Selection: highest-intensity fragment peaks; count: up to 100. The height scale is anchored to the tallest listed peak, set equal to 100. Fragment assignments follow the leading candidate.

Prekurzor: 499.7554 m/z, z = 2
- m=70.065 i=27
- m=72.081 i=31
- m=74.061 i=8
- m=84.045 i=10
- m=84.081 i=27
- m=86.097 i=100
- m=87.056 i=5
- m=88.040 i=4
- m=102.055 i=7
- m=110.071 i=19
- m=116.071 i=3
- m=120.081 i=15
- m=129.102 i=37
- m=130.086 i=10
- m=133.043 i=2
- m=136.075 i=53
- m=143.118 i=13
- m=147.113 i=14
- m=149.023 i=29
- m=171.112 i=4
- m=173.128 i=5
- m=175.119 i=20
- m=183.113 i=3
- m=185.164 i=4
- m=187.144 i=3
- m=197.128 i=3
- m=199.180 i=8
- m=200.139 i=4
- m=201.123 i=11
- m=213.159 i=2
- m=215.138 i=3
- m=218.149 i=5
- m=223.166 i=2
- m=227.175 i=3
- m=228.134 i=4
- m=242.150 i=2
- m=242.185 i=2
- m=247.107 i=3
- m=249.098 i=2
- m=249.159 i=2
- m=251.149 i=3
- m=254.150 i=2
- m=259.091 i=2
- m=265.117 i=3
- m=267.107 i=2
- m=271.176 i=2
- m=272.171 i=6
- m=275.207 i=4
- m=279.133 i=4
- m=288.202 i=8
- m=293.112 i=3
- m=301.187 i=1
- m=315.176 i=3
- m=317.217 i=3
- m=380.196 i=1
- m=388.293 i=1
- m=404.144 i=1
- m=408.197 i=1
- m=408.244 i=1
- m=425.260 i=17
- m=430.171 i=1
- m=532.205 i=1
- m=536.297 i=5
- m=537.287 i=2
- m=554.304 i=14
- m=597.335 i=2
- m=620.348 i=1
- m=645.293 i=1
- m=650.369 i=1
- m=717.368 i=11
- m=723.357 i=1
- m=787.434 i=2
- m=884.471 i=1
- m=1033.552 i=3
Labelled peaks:
m/z 84.05: a1
m/z 86.10: Imm-L/I
m/z 102.06: Imm-E
m/z 110.07: Imm-H
m/z 136.08: Imm-Y
m/z 143.12: internal GL-CO
m/z 171.11: internal GL
m/z 175.12: y1
m/z 249.10: internal EH-H2O
m/z 251.15: internal HL
m/z 254.15: a3
m/z 265.12: b3-NH3
m/z 267.11: internal EH
m/z 271.18: y2-NH3
m/z 288.20: y2
m/z 293.11: internal YE
m/z 425.26: y3
m/z 430.17: internal YEH
m/z 536.30: y4-H2O
m/z 554.30: y4
m/z 717.37: y5
Best candidate: [Gln->pyro-Glu]-QGLYEHLR - 99%
Mods: cyclisation to pyroglutamate on the N-terminus; Molecular formula: C45H67N13O13; Monoisotopic mass: 997.4981 Da; Error: -1.9 ppm; Matched intensity: 48%; Bond coverage: 5 of 7; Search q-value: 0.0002; From protein: Aspartate aminotransferase (G4VC15); Position in protein: 327-334; Taxon: Schistosoma mansoni; Order taken from the database: Q1-L3

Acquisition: The sample was taken from Schistosoma mansoni. Conditions of this sample: material: male posterior third (back end); time: adult, 45 days after mouse infection; sex: male. Proteins were proteolysed with trypsin.